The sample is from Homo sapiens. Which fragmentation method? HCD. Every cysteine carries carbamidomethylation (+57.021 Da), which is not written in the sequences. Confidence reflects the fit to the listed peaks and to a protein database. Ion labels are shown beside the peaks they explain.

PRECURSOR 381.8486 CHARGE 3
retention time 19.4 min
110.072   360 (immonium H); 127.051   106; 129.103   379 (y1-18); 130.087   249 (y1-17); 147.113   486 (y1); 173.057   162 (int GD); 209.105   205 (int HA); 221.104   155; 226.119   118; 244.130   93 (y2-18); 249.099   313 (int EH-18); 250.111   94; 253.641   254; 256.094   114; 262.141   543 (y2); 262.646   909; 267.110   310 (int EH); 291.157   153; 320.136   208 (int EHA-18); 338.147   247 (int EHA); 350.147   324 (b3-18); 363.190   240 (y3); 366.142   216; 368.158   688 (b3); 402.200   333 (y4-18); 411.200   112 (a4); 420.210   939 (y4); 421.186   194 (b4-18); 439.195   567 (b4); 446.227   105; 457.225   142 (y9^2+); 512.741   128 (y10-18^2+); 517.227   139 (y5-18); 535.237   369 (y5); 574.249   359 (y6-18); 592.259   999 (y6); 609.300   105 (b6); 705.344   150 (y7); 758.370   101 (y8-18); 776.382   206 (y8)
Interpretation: TEHALGDGTDK
Match confidence: 99%
Chemical formula: C46H74N14O20; Monoisotopic mass: 1142.5204 Da; Mass error: +3.1 ppm; Explained intensity: 81%; Bonds covered: 9 of 10; Taxon: Homo sapiens; Precursor neutral mass: 1142.524 Da